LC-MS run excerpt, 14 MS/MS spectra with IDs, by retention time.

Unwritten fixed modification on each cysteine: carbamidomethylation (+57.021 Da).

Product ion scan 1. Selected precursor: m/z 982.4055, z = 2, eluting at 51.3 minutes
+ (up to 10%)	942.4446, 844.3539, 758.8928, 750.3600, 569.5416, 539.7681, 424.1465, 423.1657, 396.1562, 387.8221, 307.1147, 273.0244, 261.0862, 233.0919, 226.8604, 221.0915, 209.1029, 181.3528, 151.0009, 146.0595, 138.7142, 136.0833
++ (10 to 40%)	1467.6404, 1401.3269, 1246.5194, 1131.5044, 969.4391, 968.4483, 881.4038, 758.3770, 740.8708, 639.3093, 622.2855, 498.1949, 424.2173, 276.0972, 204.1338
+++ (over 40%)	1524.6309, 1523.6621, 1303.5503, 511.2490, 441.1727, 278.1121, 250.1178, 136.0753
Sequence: NYYGYGDYSNQQSGYGK, 0.99
Precursor mass error: -2.8 ppm
Explained intensity: 67%
Annotation: 204.1338 = y(2) +GK | 424.2173 = y(4) +GY | 511.2490 = y(5) +S | 639.3093 = y(6) +Q | 881.4038 = y(8) +NQ | 968.4483 = y(9) +S | 1131.5044 = y(10) +Y | 1246.5194 = y(11) +D | 1303.5503 = y(12) +G | 278.1121 = b(2) +NY | 441.1727 = b(3) +Y | 498.1949 = b(4) +G | 622.2855 = y(6)-NH3 | 261.0862 = b(2)-NH3 | 423.1657 = b(3)-H2O | 424.1465 = b(3)-NH3 | 250.1178 = a(2) | 221.0915 = internal-YG | 136.0753 = immonium Y

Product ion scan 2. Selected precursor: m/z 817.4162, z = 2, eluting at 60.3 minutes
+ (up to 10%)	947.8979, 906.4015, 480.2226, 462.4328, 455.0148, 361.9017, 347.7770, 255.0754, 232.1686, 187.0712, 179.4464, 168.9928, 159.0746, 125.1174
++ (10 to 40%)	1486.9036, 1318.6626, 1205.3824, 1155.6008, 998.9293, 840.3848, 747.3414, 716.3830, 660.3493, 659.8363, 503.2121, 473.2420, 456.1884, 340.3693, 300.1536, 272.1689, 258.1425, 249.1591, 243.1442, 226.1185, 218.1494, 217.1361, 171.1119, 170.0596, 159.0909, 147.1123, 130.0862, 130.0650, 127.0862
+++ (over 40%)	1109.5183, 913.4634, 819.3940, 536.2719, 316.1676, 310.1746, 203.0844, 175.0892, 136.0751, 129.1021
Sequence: AMIYNKPETIYYK, 0.99
Precursor mass error: -2.6 ppm
Explained intensity: 50%
Annotation: 147.1123 = y(1) +K | 310.1746 = y(2) +Y | 473.2420 = y(3) +Y | 913.4634 = y(7) | 1155.6008 = y(9) +NK | 1318.6626 = y(10) +Y | 659.8363 = y(10)²⁺ | 716.3830 = y(11)²⁺ +I | 203.0844 = b(2) +AM | 316.1676 = b(3) +I | 129.1021 = y(1)-H2O | 130.0862 = y(1)-NH3 | 175.0892 = a(2) | 243.1442 = internal-NK | 136.0751 = immonium Y

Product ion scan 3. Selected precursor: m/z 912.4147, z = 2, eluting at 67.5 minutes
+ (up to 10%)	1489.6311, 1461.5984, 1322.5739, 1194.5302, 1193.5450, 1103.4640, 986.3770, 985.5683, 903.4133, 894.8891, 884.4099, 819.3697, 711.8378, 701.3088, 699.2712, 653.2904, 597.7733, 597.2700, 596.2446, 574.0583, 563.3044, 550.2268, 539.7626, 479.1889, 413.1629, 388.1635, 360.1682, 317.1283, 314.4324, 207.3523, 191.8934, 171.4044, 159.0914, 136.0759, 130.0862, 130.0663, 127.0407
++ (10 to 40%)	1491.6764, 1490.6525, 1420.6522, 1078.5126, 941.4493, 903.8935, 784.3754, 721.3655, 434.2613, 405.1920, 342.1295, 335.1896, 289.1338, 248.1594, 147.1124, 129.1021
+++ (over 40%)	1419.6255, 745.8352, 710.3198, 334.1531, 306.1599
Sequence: WFAPEDHGYGTEVSTK, 0.99
Precursor mass error: -0.8 ppm
Explained intensity: 82%
Annotation: 147.1124 = y(1) +K | 248.1594 = y(2) +T | 335.1896 = y(3) +S | 434.2613 = y(4) +V | 563.3044 = y(5) +E | 721.3655 = y(7) +GT | 941.4493 = y(9) +GY | 1078.5126 = y(10) +H | 539.7626 = y(10)²⁺ | 1193.5450 = y(11) +D | 597.2700 = y(11)²⁺ | 1322.5739 = y(12) +E | 1419.6255 = y(13) +P | 710.3198 = y(13)²⁺ | 1490.6525 = y(14) +A | 745.8352 = y(14)²⁺ | 819.3697 = y(15)²⁺ +F | 334.1531 = b(2) +WF | 405.1920 = b(3) +A | 1103.4640 = b(9) | 1489.6311 = b(13) | 129.1021 = y(1)-H2O | 130.0862 = y(1)-NH3 | 653.2904 = y(12)-NH3²⁺ | 701.3088 = y(13)-H2O²⁺ | 306.1599 = a(2) | 903.4133 = p-H2O²⁺ | 903.8935 = p-NH3²⁺ | 342.1295 = internal-PED | 413.1629 = internal-APED | 479.1889 = internal-PEDH | 699.2712 = internal-PEDHGY | 136.0759 = immonium Y | 159.0914 = immonium W | 597.7733 = y(11)²⁺ iso1

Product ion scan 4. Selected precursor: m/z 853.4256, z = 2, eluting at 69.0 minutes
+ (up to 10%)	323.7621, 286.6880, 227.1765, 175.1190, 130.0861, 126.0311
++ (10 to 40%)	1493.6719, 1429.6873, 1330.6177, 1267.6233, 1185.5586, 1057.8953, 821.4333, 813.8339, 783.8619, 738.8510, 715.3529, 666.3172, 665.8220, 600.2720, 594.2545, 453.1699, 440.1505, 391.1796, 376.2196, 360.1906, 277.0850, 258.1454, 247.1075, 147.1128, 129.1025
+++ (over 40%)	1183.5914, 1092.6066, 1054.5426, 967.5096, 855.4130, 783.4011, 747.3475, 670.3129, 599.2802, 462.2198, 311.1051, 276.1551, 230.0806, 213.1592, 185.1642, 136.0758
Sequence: VIYM(+15.99)ESLALAHADEK, 0.99
Precursor mass error: -1.5 ppm
Explained intensity: 76%
Annotation: 147.1128 = y(1) +K | 276.1551 = y(2) +E | 391.1796 = y(3) +D | 462.2198 = y(4) +A | 599.2802 = y(5) +H | 670.3129 = y(6) +A | 783.4011 = y(7) +L | 967.5096 = y(9) +LA | 1054.5426 = y(10) +S | 1183.5914 = y(11) +E | 1330.6177 = y(12) +M(+15.99) | 665.8220 = y(12)²⁺ | 1493.6719 = y(13) +Y | 747.3475 = y(13)²⁺ | 213.1592 = b(2) +VI | 376.2196 = b(3) +Y | 129.1025 = y(1)-H2O | 130.0861 = y(1)-NH3 | 258.1454 = y(2)-H2O | 1429.6873 = y(13)-CH4SO | 715.3529 = y(13)-CH4SO²⁺ | 738.8510 = y(13)-NH3²⁺ | 185.1642 = a(2) | 277.0850 = internal-M(+15.99)E | 311.1051 = internal-YM(+15.99) | 440.1505 = internal-YM(+15.99)E | 453.1699 = internal-HADE | 136.0758 = immonium Y

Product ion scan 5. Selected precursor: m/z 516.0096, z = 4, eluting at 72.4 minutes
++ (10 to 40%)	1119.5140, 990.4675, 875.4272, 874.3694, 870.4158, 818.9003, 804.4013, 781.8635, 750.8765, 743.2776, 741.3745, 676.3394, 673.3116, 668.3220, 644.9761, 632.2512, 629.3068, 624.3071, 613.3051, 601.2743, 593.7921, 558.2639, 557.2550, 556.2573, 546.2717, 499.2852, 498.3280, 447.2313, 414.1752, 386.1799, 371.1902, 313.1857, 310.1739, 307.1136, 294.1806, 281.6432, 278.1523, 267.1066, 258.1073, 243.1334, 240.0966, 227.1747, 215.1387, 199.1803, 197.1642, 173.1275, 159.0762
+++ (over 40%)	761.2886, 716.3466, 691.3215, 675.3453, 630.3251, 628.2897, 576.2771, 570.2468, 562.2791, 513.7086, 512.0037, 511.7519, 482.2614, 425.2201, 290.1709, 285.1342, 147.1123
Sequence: KLEQMPSKEDAIEHFMK, 0.99
Precursor mass error: +1.1 ppm
Explained intensity: 62%
Annotation: 147.1123 = y(1) +K | 278.1523 = y(2) +M | 425.2201 = y(3) +F | 562.2791 = y(4) +H | 281.6432 = y(4)²⁺ | 691.3215 = y(5) +E | 804.4013 = y(6) +I | 990.4675 = y(8) +DA | 1119.5140 = y(9) +E | 624.3071 = y(10)²⁺ +K | 716.3466 = y(12)²⁺ +PS | 781.8635 = y(13)²⁺ +M | 644.9761 = y(16)³⁺ +LEQ | 499.2852 = b(4) | 630.3251 = b(5) +M | 593.7921 = b(10)²⁺ | 629.3068 = b(11)²⁺ +A | 818.9003 = b(14)²⁺ +IEH | 546.2717 = b(14)³⁺ | 673.3116 = y(5)-H2O | 482.2614 = b(4)-NH3 | 613.3051 = b(5)-NH3 | 511.7519 = p-NH3⁴⁺ | 215.1387 = internal-LE-CO | 240.0966 = internal-EQ-H2O | 243.1334 = internal-LE | 258.1073 = internal-EQ | 267.1066 = internal-EH | 285.1342 = internal-HF | 313.1857 = internal-PSK | 371.1902 = internal-LEQ | 414.1752 = internal-EHF | 557.2550 = internal-PSKED | 628.2897 = internal-PSKEDA | 512.0037 = p-NH3⁴⁺ iso1

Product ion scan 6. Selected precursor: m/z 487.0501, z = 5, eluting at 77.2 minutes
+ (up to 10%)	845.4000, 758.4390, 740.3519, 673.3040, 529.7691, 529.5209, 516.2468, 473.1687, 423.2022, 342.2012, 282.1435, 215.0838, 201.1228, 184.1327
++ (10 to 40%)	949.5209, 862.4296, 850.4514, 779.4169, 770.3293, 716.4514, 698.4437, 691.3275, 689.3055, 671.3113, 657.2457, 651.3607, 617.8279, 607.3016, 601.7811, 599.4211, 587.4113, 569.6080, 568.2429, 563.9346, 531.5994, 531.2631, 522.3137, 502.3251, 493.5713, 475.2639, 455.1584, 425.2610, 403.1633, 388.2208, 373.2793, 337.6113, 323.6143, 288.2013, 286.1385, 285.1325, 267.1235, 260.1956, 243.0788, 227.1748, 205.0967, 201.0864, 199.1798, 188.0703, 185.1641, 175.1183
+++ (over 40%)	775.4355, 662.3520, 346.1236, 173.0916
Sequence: EAVQALIDLHNHDLGENHHLR, 0.99
Precursor mass error: -0.5 ppm
Explained intensity: 30%
Annotation: 175.1183 = y(1) +R | 288.2013 = y(2) +L | 425.2610 = y(3) +H | 862.4296 = y(7) | 493.5713 = y(12)³⁺ | 531.2631 = y(13)³⁺ +L | 569.6080 = y(14)³⁺ +D | 607.3016 = y(15)³⁺ +I | 201.0864 = b(2) +EA | 845.4000 = y(7)-NH3 | 423.2022 = y(7)-NH3²⁺ | 282.1435 = b(3)-H2O | 662.3520 = b(12)-H2O²⁺ | 173.0916 = a(2) | 286.1385 = internal-DLG | 342.2012 = internal-LID | 531.5994 = y(13)³⁺ iso1

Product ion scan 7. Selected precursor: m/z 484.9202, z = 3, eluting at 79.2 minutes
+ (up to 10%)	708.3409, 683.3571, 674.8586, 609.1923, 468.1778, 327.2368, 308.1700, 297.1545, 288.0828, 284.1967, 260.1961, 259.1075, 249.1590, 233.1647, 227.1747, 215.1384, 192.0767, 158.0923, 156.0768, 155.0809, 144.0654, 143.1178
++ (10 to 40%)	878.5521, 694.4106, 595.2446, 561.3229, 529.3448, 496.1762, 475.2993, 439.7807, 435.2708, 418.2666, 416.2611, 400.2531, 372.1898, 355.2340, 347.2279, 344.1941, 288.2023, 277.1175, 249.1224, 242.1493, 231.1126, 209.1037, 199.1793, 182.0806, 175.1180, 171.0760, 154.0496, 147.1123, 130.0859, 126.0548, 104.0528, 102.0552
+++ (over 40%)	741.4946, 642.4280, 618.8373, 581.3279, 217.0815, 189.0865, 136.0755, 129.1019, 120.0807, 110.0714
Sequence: SEDGDAHVLLQLR, 0.99
Precursor mass error: +1.3 ppm
Explained intensity: 39%
Annotation: 175.1180 = y(1) +R | 288.2023 = y(2) +L | 416.2611 = y(3) +Q | 529.3448 = y(4) +L | 642.4280 = y(5) +L | 741.4946 = y(6) +V | 878.5521 = y(7) +H | 439.7807 = y(7)²⁺ | 475.2993 = y(8)²⁺ +A | 561.3229 = y(10)²⁺ +GD | 618.8373 = y(11)²⁺ +D | 683.3571 = y(12)²⁺ +E | 217.0815 = b(2) +SE | 158.0923 = y(1)-NH3 | 189.0865 = a(2) | 288.0828 = internal-DGD | 308.1700 = internal-AHV | 355.2340 = internal-LLQ | 102.0552 = immonium E | 110.0714 = immonium H

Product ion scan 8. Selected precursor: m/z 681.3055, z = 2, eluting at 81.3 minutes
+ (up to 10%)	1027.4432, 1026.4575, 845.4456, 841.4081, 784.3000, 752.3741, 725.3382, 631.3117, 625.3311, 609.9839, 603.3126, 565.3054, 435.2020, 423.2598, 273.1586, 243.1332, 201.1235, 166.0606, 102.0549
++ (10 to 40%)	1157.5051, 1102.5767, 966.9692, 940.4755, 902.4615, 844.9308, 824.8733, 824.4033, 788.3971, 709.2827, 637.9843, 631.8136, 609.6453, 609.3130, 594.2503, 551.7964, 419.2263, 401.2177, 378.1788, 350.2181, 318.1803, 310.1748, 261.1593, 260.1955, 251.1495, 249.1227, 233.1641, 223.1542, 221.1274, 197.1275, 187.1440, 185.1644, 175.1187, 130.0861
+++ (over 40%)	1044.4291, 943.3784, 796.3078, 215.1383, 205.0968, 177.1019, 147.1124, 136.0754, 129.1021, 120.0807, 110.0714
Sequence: GFITFSDSECAK, 0.99
Precursor mass error: -0.3 ppm
Explained intensity: 63%
Annotation: 147.1124 = y(1) +K | 378.1788 = y(3) +CA | 594.2503 = y(5) +SE | 709.2827 = y(6) +D | 796.3078 = y(7) +S | 943.3784 = y(8) +F | 1044.4291 = y(9) +T | 1157.5051 = y(10) +I | 205.0968 = b(2) +GF | 318.1803 = b(3) +I | 419.2263 = b(4) +T | 129.1021 = y(1)-H2O | 130.0861 = y(1)-NH3 | 201.1235 = y(2)-NH3 | 401.2177 = b(4)-H2O | 177.1019 = a(2) | 187.1440 = internal-IT-CO | 197.1275 = internal-IT-H2O | 215.1383 = internal-IT | 221.1274 = internal-TF-CO | 233.1641 = internal-FI-CO | 249.1227 = internal-TF | 261.1593 = internal-FI | 102.0549 = immonium E | 120.0807 = immonium F

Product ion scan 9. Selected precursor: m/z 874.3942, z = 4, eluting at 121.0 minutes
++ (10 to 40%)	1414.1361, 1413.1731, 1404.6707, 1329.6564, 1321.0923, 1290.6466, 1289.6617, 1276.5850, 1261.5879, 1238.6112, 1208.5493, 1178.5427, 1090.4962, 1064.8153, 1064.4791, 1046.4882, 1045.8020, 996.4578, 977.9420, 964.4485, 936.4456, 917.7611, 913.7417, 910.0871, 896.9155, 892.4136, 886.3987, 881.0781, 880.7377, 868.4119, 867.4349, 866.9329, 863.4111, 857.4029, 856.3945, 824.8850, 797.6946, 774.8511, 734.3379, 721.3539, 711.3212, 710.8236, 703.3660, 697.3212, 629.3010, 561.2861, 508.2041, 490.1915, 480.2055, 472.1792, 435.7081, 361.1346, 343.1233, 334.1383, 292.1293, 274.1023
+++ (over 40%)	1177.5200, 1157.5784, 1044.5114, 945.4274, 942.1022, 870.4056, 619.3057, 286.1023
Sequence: SSEGFYPSPQHMVQTNHYQVSGYPGSHGITAM, 0.90
Precursor mass error: +0.6 ppm
Explained intensity: 39%
Annotation: 629.3010 = y(6) | 870.4056 = y(9) +PGS | 435.7081 = y(9)²⁺ | 1090.4962 = y(11) +GY | 1177.5200 = y(12) +S | 1276.5850 = y(13) +V | 1404.6707 = y(14) +Q | 880.7377 = y(24)³⁺ | 942.1022 = y(26)³⁺ +PS | 996.4578 = y(27)³⁺ +Y | 1064.4791 = y(29)³⁺ +GF | 361.1346 = b(4) | 508.2041 = b(5) +F | 286.1023 = b(3)-H2O | 343.1233 = b(4)-H2O | 490.1915 = b(5)-H2O | 480.2055 = a(5) | 274.1023 = internal-SEG | 334.1383 = internal-EGF | 881.0781 = y(24)³⁺ iso1 | 1064.8153 = y(29)³⁺ iso1

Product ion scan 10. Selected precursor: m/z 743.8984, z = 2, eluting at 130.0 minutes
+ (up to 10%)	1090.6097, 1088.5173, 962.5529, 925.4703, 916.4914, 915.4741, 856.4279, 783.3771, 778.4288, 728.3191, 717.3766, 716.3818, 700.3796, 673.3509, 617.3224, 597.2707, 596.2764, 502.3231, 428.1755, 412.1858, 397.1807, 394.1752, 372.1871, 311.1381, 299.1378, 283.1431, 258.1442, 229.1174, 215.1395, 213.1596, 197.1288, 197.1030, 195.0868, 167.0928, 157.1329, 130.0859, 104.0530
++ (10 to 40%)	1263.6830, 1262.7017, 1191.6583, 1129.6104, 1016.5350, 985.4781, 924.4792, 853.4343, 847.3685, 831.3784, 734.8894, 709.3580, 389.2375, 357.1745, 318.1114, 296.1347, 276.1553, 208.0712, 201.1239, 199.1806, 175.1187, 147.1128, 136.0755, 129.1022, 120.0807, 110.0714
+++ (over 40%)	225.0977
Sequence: SHATQAIFEILEK, 0.99
Precursor mass error: -0.3 ppm
Explained intensity: 57%
Annotation: 147.1128 = y(1) +K | 276.1553 = y(2) +E | 389.2375 = y(3) +L | 502.3231 = y(4) +I | 778.4288 = y(6) +FE | 962.5529 = y(8) +AI | 1090.6097 = y(9) +Q | 1191.6583 = y(10) +T | 1262.7017 = y(11) +A | 700.3796 = y(12)²⁺ +H | 225.0977 = b(2) +SH | 296.1347 = b(3) +A | 397.1807 = b(4) +T | 596.2764 = b(6) +QA | 709.3580 = b(7) +I | 856.4279 = b(8) +F | 985.4781 = b(9) +E | 129.1022 = y(1)-H2O | 130.0859 = y(1)-NH3 | 258.1442 = y(2)-H2O | 197.1030 = a(2) | 734.8894 = p-H2O²⁺ | 372.1871 = internal-ATQA | 110.0714 = immonium H | 120.0807 = immonium F

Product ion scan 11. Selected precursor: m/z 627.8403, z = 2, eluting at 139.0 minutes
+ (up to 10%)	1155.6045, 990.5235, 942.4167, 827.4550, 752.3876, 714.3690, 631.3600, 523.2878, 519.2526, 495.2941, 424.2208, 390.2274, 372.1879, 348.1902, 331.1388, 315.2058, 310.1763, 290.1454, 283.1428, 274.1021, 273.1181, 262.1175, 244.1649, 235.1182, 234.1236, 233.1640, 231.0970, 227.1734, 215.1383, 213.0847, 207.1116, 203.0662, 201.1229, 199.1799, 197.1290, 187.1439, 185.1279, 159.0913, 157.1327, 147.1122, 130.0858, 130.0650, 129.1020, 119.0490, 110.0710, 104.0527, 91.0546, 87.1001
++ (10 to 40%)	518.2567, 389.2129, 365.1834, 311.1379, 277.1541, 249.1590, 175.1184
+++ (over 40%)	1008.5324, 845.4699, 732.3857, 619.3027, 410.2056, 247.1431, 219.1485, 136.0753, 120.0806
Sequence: VFYILTEVDR, 0.99
Precursor mass error: +0.4 ppm
Explained intensity: 89%
Annotation: 175.1184 = y(1) +R | 290.1454 = y(2) +D | 389.2129 = y(3) +V | 518.2567 = y(4) +E | 619.3027 = y(5) +T | 732.3857 = y(6) +L | 845.4699 = y(7) +I | 1008.5324 = y(8) +Y | 1155.6045 = y(9) +F | 247.1431 = b(2) +VF | 410.2056 = b(3) +Y | 523.2878 = b(4) +I | 273.1181 = y(2)-NH3 | 372.1879 = y(3)-NH3 | 714.3690 = y(6)-H2O | 827.4550 = y(7)-H2O | 990.5235 = y(8)-H2O | 219.1485 = a(2) | 495.2941 = a(4) | 187.1439 = internal-LT-CO | 197.1290 = internal-LT-H2O | 199.1799 = internal-IL-CO | 213.0847 = internal-TE-H2O | 215.1383 = internal-LT | 227.1734 = internal-IL | 231.0970 = internal-TE | 249.1590 = internal-YI-CO | 277.1541 = internal-YI | 283.1428 = internal-FY-CO | 311.1379 = internal-FY | 424.2208 = internal-FYI | 120.0806 = immonium F | 136.0753 = immonium Y

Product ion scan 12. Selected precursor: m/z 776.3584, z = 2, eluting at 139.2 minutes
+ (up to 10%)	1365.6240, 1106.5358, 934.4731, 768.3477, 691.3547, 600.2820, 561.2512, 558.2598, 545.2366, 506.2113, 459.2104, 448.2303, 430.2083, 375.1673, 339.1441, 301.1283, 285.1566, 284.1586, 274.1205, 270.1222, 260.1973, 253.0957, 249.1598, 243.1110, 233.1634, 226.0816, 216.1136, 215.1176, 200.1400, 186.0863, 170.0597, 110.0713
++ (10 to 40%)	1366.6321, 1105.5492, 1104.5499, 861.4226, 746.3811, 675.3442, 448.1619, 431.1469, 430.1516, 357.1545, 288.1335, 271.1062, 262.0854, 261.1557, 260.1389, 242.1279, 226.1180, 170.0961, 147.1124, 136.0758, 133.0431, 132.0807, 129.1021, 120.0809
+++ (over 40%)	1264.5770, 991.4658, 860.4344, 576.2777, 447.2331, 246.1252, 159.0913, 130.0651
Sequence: WTCIMNAVEWNK, 0.99
Precursor mass error: +0.8 ppm
Explained intensity: 70%
Annotation: 147.1124 = y(1) +K | 261.1557 = y(2) +N | 447.2331 = y(3) +W | 576.2777 = y(4) +E | 675.3442 = y(5) +V | 746.3811 = y(6) +A | 860.4344 = y(7) +N | 991.4658 = y(8) +M | 1104.5499 = y(9) +I | 1264.5770 = y(10) +C | 1365.6240 = y(11) +T | 288.1335 = b(2) +WT | 448.1619 = b(3) +C | 561.2512 = b(4) +I | 129.1021 = y(1)-H2O | 430.2083 = y(3)-NH3 | 558.2598 = y(4)-H2O | 270.1222 = b(2)-H2O | 430.1516 = b(3)-H2O | 260.1389 = a(2) | 186.0863 = internal-NA | 246.1252 = internal-CI-CO | 262.0854 = internal-TC | 274.1205 = internal-CI | 285.1566 = internal-NAV | 301.1283 = internal-WN | 375.1673 = internal-TCI | 506.2113 = internal-TCIM | 133.0431 = immonium C(cam) | 159.0913 = immonium W | 1105.5492 = y(9) iso1 | 1366.6321 = y(11) iso1

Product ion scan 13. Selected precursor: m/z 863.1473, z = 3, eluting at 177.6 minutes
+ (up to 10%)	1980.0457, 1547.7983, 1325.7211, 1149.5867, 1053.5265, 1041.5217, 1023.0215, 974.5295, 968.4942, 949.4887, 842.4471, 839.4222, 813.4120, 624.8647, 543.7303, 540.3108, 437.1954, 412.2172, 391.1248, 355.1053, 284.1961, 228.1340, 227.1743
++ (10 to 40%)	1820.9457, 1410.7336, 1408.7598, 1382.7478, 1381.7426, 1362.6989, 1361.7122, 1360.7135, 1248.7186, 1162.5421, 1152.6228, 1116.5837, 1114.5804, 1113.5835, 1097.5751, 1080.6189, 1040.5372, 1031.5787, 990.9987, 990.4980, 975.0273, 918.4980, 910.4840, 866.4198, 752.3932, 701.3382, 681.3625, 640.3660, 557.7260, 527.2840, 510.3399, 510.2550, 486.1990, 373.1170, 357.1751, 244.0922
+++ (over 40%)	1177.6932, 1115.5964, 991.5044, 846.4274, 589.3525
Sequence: GLINEIKPQSVCAPSEQLLHLIK, 0.90
Precursor mass error: -0.1 ppm
Explained intensity: 37%
Annotation: 510.3399 = y(4) | 1177.6932 = y(10) | 589.3525 = y(10)²⁺ | 1248.7186 = y(11) +A | 624.8647 = y(11)²⁺ | 1408.7598 = y(12) +C | 910.4840 = y(16)²⁺ | 974.5295 = y(17)²⁺ +K | 1152.6228 = y(20)²⁺ +NEI | 284.1961 = b(3) +GLI | 527.2840 = b(5) +NE | 640.3660 = b(6) +I | 1080.6189 = b(10) | 1410.7336 = b(13) +VCA | 510.2550 = b(5)-NH3 | 1382.7478 = a(13) | 357.1751 = internal-INE | 412.2172 = internal-PQSV | 975.0273 = y(17)²⁺ iso1

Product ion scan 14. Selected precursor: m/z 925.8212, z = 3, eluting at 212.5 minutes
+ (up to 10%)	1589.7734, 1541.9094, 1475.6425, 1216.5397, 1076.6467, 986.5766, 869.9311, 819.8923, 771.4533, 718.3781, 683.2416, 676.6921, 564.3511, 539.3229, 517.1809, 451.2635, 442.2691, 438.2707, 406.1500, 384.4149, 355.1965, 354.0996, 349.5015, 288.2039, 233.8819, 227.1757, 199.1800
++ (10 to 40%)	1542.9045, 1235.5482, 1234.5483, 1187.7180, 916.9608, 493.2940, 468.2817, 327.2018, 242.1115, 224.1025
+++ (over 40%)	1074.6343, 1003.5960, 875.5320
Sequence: LINTFEGGGCGQPSGILAQPTLLYLR, 0.90
Precursor mass error: -0.3 ppm
Explained intensity: 78%
Annotation: 288.2039 = y(2) +LR | 451.2635 = y(3) +Y | 564.3511 = y(4) +L | 875.5320 = y(7) +PTL | 438.2707 = y(7)²⁺ | 1003.5960 = y(8) +Q | 1074.6343 = y(9) +A | 1187.7180 = y(10) +L | 1541.9094 = y(14) | 771.4533 = y(14)²⁺ | 227.1757 = b(2) +LI | 442.2691 = b(4) +NT | 718.3781 = b(6) +FE | 1234.5483 = b(12) | 1475.6425 = b(15) +PSG | 986.5766 = y(8)-NH3 | 493.2940 = y(8)-H2O²⁺ | 1216.5397 = b(12)-H2O | 199.1800 = a(2) | 224.1025 = internal-PSG-H2O | 242.1115 = internal-PSG | 355.1965 = internal-PSGI | 468.2817 = internal-PSGIL | 539.3229 = internal-PSGILA | 1235.5482 = b(12) iso1

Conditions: The biological source of the sample is Homo sapiens. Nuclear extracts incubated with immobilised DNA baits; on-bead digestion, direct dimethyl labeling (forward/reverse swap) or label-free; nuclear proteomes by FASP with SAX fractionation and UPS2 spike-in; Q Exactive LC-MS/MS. Sample conditions: strain: K562; treatment: none (nuclear proteome); extract: nuclear extract, FASP digest; method: label-free, SAX fractionation; fraction: SAX pH 5. Peptides were fragmented with HCD.